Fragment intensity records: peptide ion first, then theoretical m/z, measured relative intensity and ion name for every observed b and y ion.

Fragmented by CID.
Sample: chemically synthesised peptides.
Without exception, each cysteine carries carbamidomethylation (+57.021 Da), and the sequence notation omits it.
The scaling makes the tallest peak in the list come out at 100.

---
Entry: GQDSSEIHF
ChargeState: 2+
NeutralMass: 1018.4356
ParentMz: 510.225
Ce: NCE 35
m_z: [166.086,186.087,301.114,303.145,388.146,416.229,417.685,427.686,475.178,481.714,545.272,604.221,632.304,717.305,719.336,834.363,854.364]
rel_int: [3.0,27.0,13.0,14.0,10.0,11.0,4.0,5.0,5.0,3.0,10.0,4.0,18.0,8.0,29.0,100.0,6.0]
label: ["y1","b2","b3","y2","b4","y3","y7 2+","b8 2+","b5","y8 2+","y4","b6","y5","b7","y6","y7","b8"]

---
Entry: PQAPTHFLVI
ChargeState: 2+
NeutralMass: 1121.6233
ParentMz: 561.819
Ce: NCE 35
m_z: [226.119,231.170,297.156,316.661,390.195,446.737,491.323,495.256,496.272,632.315,779.383,826.482,892.468,897.519,991.536]
rel_int: [6.0,5.0,5.0,3.0,18.0,63.0,2.0,4.0,100.0,7.0,5.0,6.0,13.0,9.0,4.0]
label: ["b2","y2","b3","b6 2+","b7 2+","b8 2+","y4","b5","b9 2+","b6","b7","y7","b8","y8","b9"]

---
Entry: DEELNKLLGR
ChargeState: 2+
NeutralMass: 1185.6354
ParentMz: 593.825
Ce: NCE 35
m_z: [175.119,232.140,245.077,345.224,350.727,374.119,407.269,458.309,471.790,478.258,487.203,506.769,536.311,586.404,601.246,700.446,729.341,813.531,842.425,942.573,955.509,1012.531]
rel_int: [3.4,19.5,27.6,39.1,4.6,37.9,20.7,71.2,73.6,2.3,9.2,1.1,100.0,33.3,3.4,72.4,3.4,36.8,13.8,14.9,9.2,3.4]
label: ["y1","y2","b2","y3","y6 2+","b3","y7 2+","y4","y8 2+","b8 2+","b4","b9 2+","y9 2+","y5","b5","y6","b6","y7","b7","y8","b8","b9"]

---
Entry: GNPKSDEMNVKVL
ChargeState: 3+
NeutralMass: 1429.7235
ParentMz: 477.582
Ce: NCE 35
m_z: [172.072,231.170,269.124,286.692,352.212,359.265,364.664,397.219,416.733,430.184,458.334,487.206,517.763,536.740,572.377,581.810,599.278,600.788,630.337,650.322,687.358,703.417,728.321,859.361]
rel_int: [11.8,1.3,2.6,6.6,9.2,11.8,5.3,5.3,2.6,14.5,25.0,9.2,1.3,11.8,32.9,2.6,6.6,9.2,100.0,67.1,6.6,2.6,10.5,2.6]
label: ["b2","y2","b3","y5 2+","y6 2+","y3","b7 2+","b4","y7 2+","b8 2+","y4","b9 2+","y9 2+","b10 2+","y5","y10 2+","b6","b11 2+","y11 2+","b12 2+","y12 2+","y6","b7","b8"]

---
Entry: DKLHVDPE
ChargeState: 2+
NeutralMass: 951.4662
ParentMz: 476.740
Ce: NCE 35
m_z: [148.060,244.129,245.113,355.179,357.213,360.140,403.214,419.227,459.209,494.272,593.341,596.267,708.367,709.352,805.420]
rel_int: [2.0,5.0,88.0,2.0,2.0,20.0,6.0,10.0,17.0,14.0,26.0,6.0,100.0,40.0,1.0]
label: ["y1","b2","y2","y6 2+","b3","y3","b7 2+","y7 2+","y4","b4","b5","y5","b6","y6","b7"]

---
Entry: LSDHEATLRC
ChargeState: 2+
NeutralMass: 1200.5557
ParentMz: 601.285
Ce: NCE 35
m_z: [179.048,335.150,443.714,448.234,453.209,501.227,512.265,544.743,549.281,582.252,620.318,653.289,749.361,754.337,867.421,886.420,1001.447,1023.522,1088.479]
rel_int: [3.0,16.0,95.0,16.0,19.0,48.0,100.0,44.0,47.0,40.0,79.0,16.0,73.0,7.0,6.0,13.0,8.0,5.0,3.0]
label: ["y1","y2","y7 2+","y3","b4","y8 2+","b9 2+","y9 2+","y4","b5","y5","b6","y6","b7","b8","y7","y8","b9","y9"]

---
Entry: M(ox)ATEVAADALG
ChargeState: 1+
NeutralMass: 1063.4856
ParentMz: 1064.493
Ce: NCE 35
m_z: [548.238,616.330,619.276,690.313,805.340,876.377,989.461]
rel_int: [3.0,1.0,4.0,5.0,14.0,43.0,100.0]
label: ["b5","y7","b6","b7","b8","b9","b10"]

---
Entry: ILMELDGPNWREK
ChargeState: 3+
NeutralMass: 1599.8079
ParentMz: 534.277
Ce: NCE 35
m_z: [227.175,443.730,501.244,557.786,622.307,687.827,715.370,744.369]
rel_int: [6.0,5.0,2.0,3.0,8.0,100.0,1.0,13.0]
label: ["b2","y7 2+","y8 2+","y9 2+","y10 2+","y11 2+","b6","y12 2+"]

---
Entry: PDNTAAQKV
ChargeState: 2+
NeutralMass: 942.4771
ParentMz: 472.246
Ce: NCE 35
m_z: [213.087,223.142,246.181,327.130,366.206,374.240,413.706,423.719,428.178,445.277,499.215,516.314,570.252,617.362,698.310,731.405,826.405,846.432]
rel_int: [58.2,11.6,58.2,44.2,2.3,18.6,20.9,7.0,53.5,79.1,39.5,65.1,44.2,44.2,86.0,100.0,25.6,41.9]
label: ["b2","y4 2+","y2","b3","y7 2+","y3","b8 2+","y8 2+","b4","y4","b5","y5","b6","y6","b7","y7","b8","y8"]

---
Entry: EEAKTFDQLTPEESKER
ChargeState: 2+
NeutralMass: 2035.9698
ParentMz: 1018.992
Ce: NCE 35
m_z: [432.257,458.225,519.289,544.783,559.272,630.809,648.331,706.341,739.860,777.374,790.384,803.368,821.368,854.431,867.415,874.427,889.950,931.936,949.426,954.471,975.474,1062.510,1088.558,1163.558,1216.617,1331.644,1389.653,1478.712,1518.696,1579.760,1733.823,1862.865]
rel_int: [2.0,2.0,14.0,1.0,4.0,2.0,11.0,3.0,2.0,3.0,7.0,26.0,39.0,17.0,2.0,100.0,57.0,7.0,3.0,10.0,60.0,6.0,21.0,17.0,74.0,22.0,4.0,21.0,5.0,24.0,1.0,3.0]
label: ["y3","b4","y4","y9 2+","b5","b11 2+","y5","b6","y12 2+","y6","y13 2+","b14 2+","b7","y14 2+","b15 2+","y7","y15 2+","b16 2+","b8","y16 2+","y8","b9","y9","b10","y10","y11","b12","y12","b13","y13","b15","b16"]

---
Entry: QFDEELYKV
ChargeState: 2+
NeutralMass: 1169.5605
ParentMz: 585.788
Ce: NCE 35
m_z: [246.181,276.134,391.161,409.245,520.204,521.758,522.329,527.248,651.371,762.330,780.414,895.441,925.394,1042.509,1053.489]
rel_int: [82.6,13.0,8.7,69.6,8.7,8.7,52.2,100.0,39.1,13.0,17.4,43.5,56.5,4.3,4.3]
label: ["y2","b2","b3","y3","b4","y8 2+","y4","b8 2+","y5","b6","y6","y7","b7","y8","b8"]

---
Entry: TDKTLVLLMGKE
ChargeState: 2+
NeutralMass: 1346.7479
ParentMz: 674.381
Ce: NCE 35
m_z: [217.082,276.155,329.692,333.177,345.177,386.234,395.231,442.776,446.225,464.217,502.296,508.296,559.309,566.344,577.301,600.855,623.857,658.377,690.385,771.461,789.454,884.545,902.538,1003.586,1015.586,1072.607,1131.681,1200.702]
rel_int: [2.0,8.0,4.0,20.0,10.0,1.0,1.0,7.0,18.0,49.0,3.0,3.0,27.0,100.0,47.0,22.0,11.0,54.0,57.0,48.0,46.0,62.0,47.0,62.0,51.0,22.0,5.0,8.0]
label: ["b2","y2","b6 2+","y3","b3","b7 2+","y7 2+","b8 2+","b4","y4","y9 2+","b9 2+","b5","y10 2+","y5","b11 2+","y11 2+","b6","y6","b7","y7","b8","y8","y9","b9","b10","y10","b11"]

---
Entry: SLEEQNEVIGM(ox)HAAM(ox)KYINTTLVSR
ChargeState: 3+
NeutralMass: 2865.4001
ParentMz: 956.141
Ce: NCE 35
m_z: [361.219,395.725,452.267,459.209,474.303,575.351,587.267,597.846,671.363,676.399,692.314,701.310,706.882,727.833,742.401,763.351,790.442,810.930,830.353,836.869,884.448,900.916,903.526,912.958,929.421,969.500,982.448,1019.035,1038.990,1042.505,1066.589,1083.556,1096.012,1099.527,1140.577,1146.535,1194.684,1197.059,1204.607,1246.562,1269.128,1303.135,1333.649,1341.719,1346.651,1383.621,1412.757,1454.658,1483.794,1525.695,1620.853,1672.731]
rel_int: [4.2,4.2,6.2,8.3,6.2,4.2,2.1,10.4,8.3,16.7,4.2,8.3,14.6,10.4,25.0,8.3,37.5,29.2,20.8,10.4,22.9,16.7,41.7,100.0,93.8,27.1,6.2,12.5,16.7,16.7,20.8,25.0,8.3,4.2,58.3,4.2,6.2,14.6,20.8,6.2,18.8,12.5,10.4,4.2,2.1,8.3,4.2,8.3,4.2,4.2,2.1,2.1]
label: ["y3","y7 2+","y8 2+","b4","y4","y5","b5","y10 2+","y11 2+","y6","b12 2+","b6","y12 2+","b13 2+","y13 2+","b14 2+","y7","y14 2+","b7","b15 2+","y15 2+","b16 2+","y8","y16 2+","b8","y17 2+","b17 2+","y18 2+","b18 2+","b9","y9","y19 2+","b19 2+","b10","y20 2+","b20 2+","y10","b21 2+","y21 2+","b11","y22 2+","b23 2+","y23 2+","y11","b24 2+","b12","y12","b13","y13","b14","y14","b15"]